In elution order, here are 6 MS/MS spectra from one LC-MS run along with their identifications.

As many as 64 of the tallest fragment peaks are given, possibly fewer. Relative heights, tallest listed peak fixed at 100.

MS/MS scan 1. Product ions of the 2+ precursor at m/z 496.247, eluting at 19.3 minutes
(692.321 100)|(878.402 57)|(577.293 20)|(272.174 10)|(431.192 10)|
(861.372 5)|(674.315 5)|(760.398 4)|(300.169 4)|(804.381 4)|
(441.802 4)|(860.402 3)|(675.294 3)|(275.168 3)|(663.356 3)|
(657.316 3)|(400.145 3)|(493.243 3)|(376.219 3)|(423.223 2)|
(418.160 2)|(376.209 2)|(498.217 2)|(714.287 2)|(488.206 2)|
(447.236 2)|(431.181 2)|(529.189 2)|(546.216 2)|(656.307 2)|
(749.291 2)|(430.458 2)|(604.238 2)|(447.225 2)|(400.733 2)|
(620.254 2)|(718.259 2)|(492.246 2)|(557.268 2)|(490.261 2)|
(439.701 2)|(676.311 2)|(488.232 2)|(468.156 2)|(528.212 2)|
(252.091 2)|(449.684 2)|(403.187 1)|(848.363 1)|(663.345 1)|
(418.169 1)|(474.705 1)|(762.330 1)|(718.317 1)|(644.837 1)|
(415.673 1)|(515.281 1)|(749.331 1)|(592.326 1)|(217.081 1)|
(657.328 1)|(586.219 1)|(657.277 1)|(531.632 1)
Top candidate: IWDSNTQK
Certainty: near certain
Other candidates: none close
Fragment ions:
(692.321 100) y6|(878.402 57) y7|(577.293 20) y5|(272.174 10) a2|(431.192 10) y7-17^2+|
(861.372 5) y7-17|(674.315 5) y6-18|(760.398 4) ?|(300.169 4) b2|(804.381 4) ?|
(441.802 4) ?|(860.402 3) y7-18|(675.294 3) y6-17|(275.168 3) y2|(663.356 3) ?|
(657.316 3) ?|(400.145 3) ?|(493.243 3) ?|(376.219 3) y3|(423.223 2) ?|
(418.160 2) ?|(376.209 2) ?|(498.217 2) ?|(714.287 2) ?|(488.206 2) ?|
(447.236 2) ?|(431.181 2) ?|(529.189 2) ?|(546.216 2) ?|(656.307 2) ?|
(749.291 2) ?|(430.458 2) ?|(604.238 2) ?|(447.225 2) ?|(400.733 2) ?|
(620.254 2) ?|(718.259 2) ?|(492.246 2) ?|(557.268 2) ?|(490.261 2) y4|
(439.701 2) y7^2+|(676.311 2) ?|(488.232 2) ?|(468.156 2) ?|(528.212 2) ?|
(252.091 2) ?|(449.684 2) ?|(403.187 1) ?|(848.363 1) ?|(663.345 1) ?|
(418.169 1) ?|(474.705 1) ?|(762.330 1) ?|(718.317 1) ?|(644.837 1) ?|
(415.673 1) ?|(515.281 1) ?|(749.331 1) ?|(592.326 1) ?|(217.081 1) ?|
(657.328 1) ?|(586.219 1) ?|(657.277 1) ?|(531.632 1) ?

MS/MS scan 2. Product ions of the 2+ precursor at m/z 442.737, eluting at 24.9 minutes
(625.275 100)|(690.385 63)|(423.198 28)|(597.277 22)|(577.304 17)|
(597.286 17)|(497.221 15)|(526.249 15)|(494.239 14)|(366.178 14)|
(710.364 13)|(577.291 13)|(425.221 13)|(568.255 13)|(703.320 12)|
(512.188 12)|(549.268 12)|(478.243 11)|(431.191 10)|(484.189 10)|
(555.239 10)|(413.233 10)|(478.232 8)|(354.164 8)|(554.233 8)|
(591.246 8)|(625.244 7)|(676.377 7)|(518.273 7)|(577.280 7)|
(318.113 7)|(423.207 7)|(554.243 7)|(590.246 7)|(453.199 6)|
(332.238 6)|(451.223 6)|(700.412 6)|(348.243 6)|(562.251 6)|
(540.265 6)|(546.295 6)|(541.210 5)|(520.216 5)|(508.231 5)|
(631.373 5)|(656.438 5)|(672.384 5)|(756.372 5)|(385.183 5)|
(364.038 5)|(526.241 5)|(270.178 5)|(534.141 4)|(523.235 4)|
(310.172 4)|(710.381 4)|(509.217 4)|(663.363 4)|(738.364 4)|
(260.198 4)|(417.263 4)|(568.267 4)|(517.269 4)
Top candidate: GHIDMAIK
Certainty: near certain
Other candidates: none close
Fragment ions:
(625.275 100) b6|(690.385 63) y6|(423.198 28) b4|(597.277 22) ?|(577.304 17) y5|
(597.286 17) a6|(497.221 15) internal HIDM|(526.249 15) a5|(494.239 14) ?|(366.178 14) internal HID|
(710.364 13) a7|(577.291 13) ?|(425.221 13) ?|(568.255 13) ?|(703.320 12) ?|
(512.188 12) ?|(549.268 12) ?|(478.243 11) ?|(431.191 10) ?|(484.189 10) ?|
(555.239 10) ?|(413.233 10) ?|(478.232 8) ?|(354.164 8) ?|(554.233 8) ?|
(591.246 8) ?|(625.244 7) ?|(676.377 7) ?|(518.273 7) ?|(577.280 7) ?|
(318.113 7) internal DMA|(423.207 7) ?|(554.243 7) b5|(590.246 7) ?|(453.199 6) ?|
(332.238 6) ?|(451.223 6) ?|(700.412 6) ?|(348.243 6) ?|(562.251 6) ?|
(540.265 6) ?|(546.295 6) ?|(541.210 5) ?|(520.216 5) ?|(508.231 5) ?|
(631.373 5) ?|(656.438 5) ?|(672.384 5) y6-18|(756.372 5) ?|(385.183 5) ?|
(364.038 5) ?|(526.241 5) ?|(270.178 5) ?|(534.141 4) ?|(523.235 4) ?|
(310.172 4) ?|(710.381 4) ?|(509.217 4) ?|(663.363 4) ?|(738.364 4) b7|
(260.198 4) y2|(417.263 4) ?|(568.267 4) ?|(517.269 4) ?

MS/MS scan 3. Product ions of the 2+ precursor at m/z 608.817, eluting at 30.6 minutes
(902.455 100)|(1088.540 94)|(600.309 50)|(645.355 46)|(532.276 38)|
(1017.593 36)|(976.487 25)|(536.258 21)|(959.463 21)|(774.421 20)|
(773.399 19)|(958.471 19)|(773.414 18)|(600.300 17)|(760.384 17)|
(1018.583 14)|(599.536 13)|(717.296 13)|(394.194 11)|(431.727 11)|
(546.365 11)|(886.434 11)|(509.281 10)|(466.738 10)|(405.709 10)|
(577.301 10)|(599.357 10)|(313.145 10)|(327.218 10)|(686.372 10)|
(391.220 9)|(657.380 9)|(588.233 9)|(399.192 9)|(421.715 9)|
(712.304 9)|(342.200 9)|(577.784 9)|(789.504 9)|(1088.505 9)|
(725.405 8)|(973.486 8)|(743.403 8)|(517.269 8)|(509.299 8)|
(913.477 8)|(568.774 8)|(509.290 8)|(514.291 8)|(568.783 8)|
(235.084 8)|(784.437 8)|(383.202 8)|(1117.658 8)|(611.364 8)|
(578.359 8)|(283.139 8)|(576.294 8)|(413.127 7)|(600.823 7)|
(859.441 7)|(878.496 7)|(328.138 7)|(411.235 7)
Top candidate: KWEQLVEER
Certainty: near certain
Other candidates: none close
Fragment ions:
(902.455 100) y7|(1088.540 94) y8|(600.309 50) precursor-17^2+|(645.355 46) y5|(532.276 38) y4|
(1017.593 36) ?|(976.487 25) ?|(536.258 21) y8-17^2+|(959.463 21) ?|(774.421 20) ?|
(773.399 19) ?|(958.471 19) ?|(773.414 18) y6|(600.300 17) ?|(760.384 17) ?|
(1018.583 14) ?|(599.536 13) ?|(717.296 13) ?|(394.194 11) ?|(431.727 11) ?|
(546.365 11) ?|(886.434 11) ?|(509.281 10) ?|(466.738 10) ?|(405.709 10) ?|
(577.301 10) ?|(599.357 10) ?|(313.145 10) ?|(327.218 10) ?|(686.372 10) ?|
(391.220 9) ?|(657.380 9) ?|(588.233 9) ?|(399.192 9) ?|(421.715 9) ?|
(712.304 9) ?|(342.200 9) internal LVE|(577.784 9) ?|(789.504 9) ?|(1088.505 9) ?|
(725.405 8) ?|(973.486 8) ?|(743.403 8) ?|(517.269 8) ?|(509.299 8) ?|
(913.477 8) b7|(568.774 8) ?|(509.290 8) ?|(514.291 8) ?|(568.783 8) ?|
(235.084 8) ?|(784.437 8) b6|(383.202 8) ?|(1117.658 8) ?|(611.364 8) ?|
(578.359 8) ?|(283.139 8) ?|(576.294 8) ?|(413.127 7) ?|(600.823 7) ?|
(859.441 7) ?|(878.496 7) ?|(328.138 7) ?|(411.235 7) ?

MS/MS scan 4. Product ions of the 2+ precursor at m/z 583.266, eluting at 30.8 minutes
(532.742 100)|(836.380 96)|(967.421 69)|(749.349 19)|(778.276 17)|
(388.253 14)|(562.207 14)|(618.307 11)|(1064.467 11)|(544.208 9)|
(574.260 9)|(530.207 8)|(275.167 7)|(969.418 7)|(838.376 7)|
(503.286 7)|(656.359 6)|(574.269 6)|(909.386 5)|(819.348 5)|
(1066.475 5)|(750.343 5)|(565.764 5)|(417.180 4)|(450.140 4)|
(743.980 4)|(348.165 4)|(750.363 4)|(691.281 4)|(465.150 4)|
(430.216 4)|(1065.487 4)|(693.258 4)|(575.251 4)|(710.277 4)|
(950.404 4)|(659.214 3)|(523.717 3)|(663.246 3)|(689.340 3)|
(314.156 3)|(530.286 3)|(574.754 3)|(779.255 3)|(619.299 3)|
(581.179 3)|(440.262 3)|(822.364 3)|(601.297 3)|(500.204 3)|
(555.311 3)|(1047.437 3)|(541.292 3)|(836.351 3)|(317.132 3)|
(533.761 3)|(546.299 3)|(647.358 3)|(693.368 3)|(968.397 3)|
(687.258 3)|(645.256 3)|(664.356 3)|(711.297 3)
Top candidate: TPMSMDDLQK
Certainty: near certain
Other candidates: none close
Fragment ions:
(532.742 100) y9^2+|(836.380 96) y7|(967.421 69) y8|(749.349 19) y6|(778.276 17) b7|
(388.253 14) y3|(562.207 14) ?|(618.307 11) y5|(1064.467 11) y9|(544.208 9) ?|
(574.260 9) precursor-18^2+|(530.207 8) b5-18|(275.167 7) y2|(969.418 7) ?|(838.376 7) ?|
(503.286 7) y4|(656.359 6) ?|(574.269 6) ?|(909.386 5) ?|(819.348 5) y7-17|
(1066.475 5) ?|(750.343 5) ?|(565.764 5) ?|(417.180 4) b4|(450.140 4) ?|
(743.980 4) ?|(348.165 4) ?|(750.363 4) ?|(691.281 4) ?|(465.150 4) ?|
(430.216 4) ?|(1065.487 4) ?|(693.258 4) ?|(575.251 4) precursor-17^2+ 13C|(710.277 4) ?|
(950.404 4) y8-17|(659.214 3) ?|(523.717 3) ?|(663.246 3) b6|(689.340 3) ?|
(314.156 3) ?|(530.286 3) ?|(574.754 3) precursor-17^2+|(779.255 3) ?|(619.299 3) ?|
(581.179 3) ?|(440.262 3) ?|(822.364 3) ?|(601.297 3) ?|(500.204 3) ?|
(555.311 3) ?|(1047.437 3) y9-17|(541.292 3) ?|(836.351 3) ?|(317.132 3) ?|
(533.761 3) ?|(546.299 3) ?|(647.358 3) ?|(693.368 3) ?|(968.397 3) ?|
(687.258 3) ?|(645.256 3) ?|(664.356 3) ?|(711.297 3) ?

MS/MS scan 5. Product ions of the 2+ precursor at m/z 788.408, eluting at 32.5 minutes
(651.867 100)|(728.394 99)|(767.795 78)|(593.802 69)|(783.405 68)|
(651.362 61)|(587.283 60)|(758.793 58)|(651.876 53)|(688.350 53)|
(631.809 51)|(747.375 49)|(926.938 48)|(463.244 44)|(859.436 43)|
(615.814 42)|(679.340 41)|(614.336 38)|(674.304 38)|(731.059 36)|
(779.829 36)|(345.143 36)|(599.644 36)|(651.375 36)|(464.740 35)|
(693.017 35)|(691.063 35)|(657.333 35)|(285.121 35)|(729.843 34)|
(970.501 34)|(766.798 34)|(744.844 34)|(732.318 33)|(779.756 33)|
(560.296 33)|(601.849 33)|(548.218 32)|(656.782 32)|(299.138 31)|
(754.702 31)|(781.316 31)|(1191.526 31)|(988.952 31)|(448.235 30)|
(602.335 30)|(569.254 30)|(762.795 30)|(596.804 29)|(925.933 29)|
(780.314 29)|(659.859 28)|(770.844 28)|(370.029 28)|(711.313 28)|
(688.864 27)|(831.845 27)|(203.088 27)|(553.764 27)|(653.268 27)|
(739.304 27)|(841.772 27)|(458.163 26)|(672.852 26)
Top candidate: SILASM[Oxidation]QTPAVGEAGK
Certainty: very likely
Other candidates: none close
Fragment ions:
(651.867 100) ?|(728.394 99) y8|(767.795 78) ?|(593.802 69) ?|(783.405 68) ?|
(651.362 61) ?|(587.283 60) y12-18^2+|(758.793 58) ?|(651.876 53) ?|(688.350 53) y14^2+|
(631.809 51) y13^2+|(747.375 49) b7|(926.938 48) ?|(463.244 44) ?|(859.436 43) ?|
(615.814 42) ?|(679.340 41) y14-18^2+|(614.336 38) ?|(674.304 38) ?|(731.059 36) ?|
(779.829 36) ?|(345.143 36) ?|(599.644 36) ?|(651.375 36) ?|(464.740 35) ?|
(693.017 35) ?|(691.063 35) ?|(657.333 35) ?|(285.121 35) ?|(729.843 34) ?|
(970.501 34) ?|(766.798 34) ?|(744.844 34) ?|(732.318 33) ?|(779.756 33) ?|
(560.296 33) y6|(601.849 33) ?|(548.218 32) ?|(656.782 32) ?|(299.138 31) ?|
(754.702 31) ?|(781.316 31) ?|(1191.526 31) ?|(988.952 31) ?|(448.235 30) ?|
(602.335 30) ?|(569.254 30) ?|(762.795 30) ?|(596.804 29) ?|(925.933 29) ?|
(780.314 29) ?|(659.859 28) ?|(770.844 28) ?|(370.029 28) ?|(711.313 28) ?|
(688.864 27) ?|(831.845 27) ?|(203.088 27) ?|(553.764 27) ?|(653.268 27) ?|
(739.304 27) ?|(841.772 27) ?|(458.163 26) ?|(672.852 26) ?

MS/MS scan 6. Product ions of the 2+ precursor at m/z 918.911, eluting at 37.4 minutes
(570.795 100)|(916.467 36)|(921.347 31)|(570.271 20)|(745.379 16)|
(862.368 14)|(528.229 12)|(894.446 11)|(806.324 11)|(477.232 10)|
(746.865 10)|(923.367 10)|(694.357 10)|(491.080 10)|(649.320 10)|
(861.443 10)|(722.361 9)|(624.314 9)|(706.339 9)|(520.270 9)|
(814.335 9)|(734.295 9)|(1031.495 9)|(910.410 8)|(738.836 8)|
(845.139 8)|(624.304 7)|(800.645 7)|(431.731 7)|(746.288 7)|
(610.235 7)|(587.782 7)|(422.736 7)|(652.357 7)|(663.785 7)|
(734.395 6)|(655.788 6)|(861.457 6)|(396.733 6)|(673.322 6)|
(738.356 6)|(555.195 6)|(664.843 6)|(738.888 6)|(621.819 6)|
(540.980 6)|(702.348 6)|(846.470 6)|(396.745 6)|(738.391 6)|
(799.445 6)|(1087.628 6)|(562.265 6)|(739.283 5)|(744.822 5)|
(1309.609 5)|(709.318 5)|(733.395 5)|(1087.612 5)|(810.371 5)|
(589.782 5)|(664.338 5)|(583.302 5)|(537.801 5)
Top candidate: LPDSDYDDPLGESTGAGK
Certainty: very likely
Other candidates: none close
Fragment ions:
(570.795 100) ?|(916.467 36) y10|(921.347 31) b8|(570.271 20) ?|(745.379 16) ?|
(862.368 14) y17^2+|(528.229 12) b5|(894.446 11) ?|(806.324 11) b7|(477.232 10) ?|
(746.865 10) ?|(923.367 10) ?|(694.357 10) ?|(491.080 10) ?|(649.320 10) y7|
(861.443 10) ?|(722.361 9) ?|(624.314 9) ?|(706.339 9) y8|(520.270 9) y6|
(814.335 9) ?|(734.295 9) ?|(1031.495 9) y11|(910.410 8) precursor-17^2+|(738.836 8) ?|
(845.139 8) ?|(624.304 7) ?|(800.645 7) ?|(431.731 7) ?|(746.288 7) ?|
(610.235 7) ?|(587.782 7) ?|(422.736 7) ?|(652.357 7) ?|(663.785 7) ?|
(734.395 6) ?|(655.788 6) ?|(861.457 6) ?|(396.733 6) ?|(673.322 6) ?|
(738.356 6) ?|(555.195 6) ?|(664.843 6) ?|(738.888 6) ?|(621.819 6) ?|
(540.980 6) ?|(702.348 6) ?|(846.470 6) ?|(396.745 6) ?|(738.391 6) ?|
(799.445 6) ?|(1087.628 6) ?|(562.265 6) ?|(739.283 5) ?|(744.822 5) ?|
(1309.609 5) y13|(709.318 5) ?|(733.395 5) ?|(1087.612 5) ?|(810.371 5) ?|
(589.782 5) ?|(664.338 5) ?|(583.302 5) ?|(537.801 5) ?

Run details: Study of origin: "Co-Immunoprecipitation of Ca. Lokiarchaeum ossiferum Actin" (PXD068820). The material is from Candidatus Lokiarchaeum ossiferum. Sample conditions: material: formaldehyde-crosslinked cell lysate; treatment: IgG beads (control); extract: immunoprecipitation, on-bead digest. Peptides were produced with trypsin as the protease. Acquisition was done on timsTOF HT.